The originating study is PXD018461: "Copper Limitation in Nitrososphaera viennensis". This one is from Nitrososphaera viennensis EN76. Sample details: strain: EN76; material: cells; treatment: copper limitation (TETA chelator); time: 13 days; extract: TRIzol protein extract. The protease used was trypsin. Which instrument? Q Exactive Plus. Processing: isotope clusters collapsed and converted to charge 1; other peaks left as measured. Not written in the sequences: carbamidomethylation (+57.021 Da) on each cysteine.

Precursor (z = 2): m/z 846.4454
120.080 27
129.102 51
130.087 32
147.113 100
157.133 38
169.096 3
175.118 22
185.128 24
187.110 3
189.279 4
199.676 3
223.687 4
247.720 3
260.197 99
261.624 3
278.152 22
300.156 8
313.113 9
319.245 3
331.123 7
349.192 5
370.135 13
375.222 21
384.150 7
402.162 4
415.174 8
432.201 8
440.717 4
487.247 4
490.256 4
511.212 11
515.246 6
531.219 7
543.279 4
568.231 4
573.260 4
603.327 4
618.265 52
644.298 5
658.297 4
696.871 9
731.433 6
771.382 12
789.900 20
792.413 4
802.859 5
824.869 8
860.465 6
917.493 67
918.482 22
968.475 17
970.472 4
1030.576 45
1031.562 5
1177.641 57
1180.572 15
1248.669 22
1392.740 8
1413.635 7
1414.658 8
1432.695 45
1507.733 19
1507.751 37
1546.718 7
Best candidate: IADGSAFLGEKLDDIK
How sure: 0.99
Alternatives: nothing close
Modifications: none
Molecular formula: C75H122N18O26
Intensity explained: 69%
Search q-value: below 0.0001
Taxon: Nitrososphaera viennensis
Measured neutral mass: 1690.876 Da
Residues the ladder does not order: G4-S5
Labelled peaks: 120.080: imm(F), 129.102: y1-H2O, 130.087: y1-NH3, 147.113: y1, 157.133: a2, 185.128: b2, 260.197: y2, 300.156: b3, 331.123: int(ADGS), 375.222: y3, 487.247: a6, 490.256: y4, 515.246: b6, 603.327: y5, 644.298: b7-H2O, 696.871: y13^2, 731.433: y6, 789.900: y15^2, 860.465: y7, 917.493: y8, 1030.576: y9, 1177.641: y10, 1248.669: y11, 1392.740: y13, 1414.658: b14-H2O, 1432.695: b14, 1507.751: y14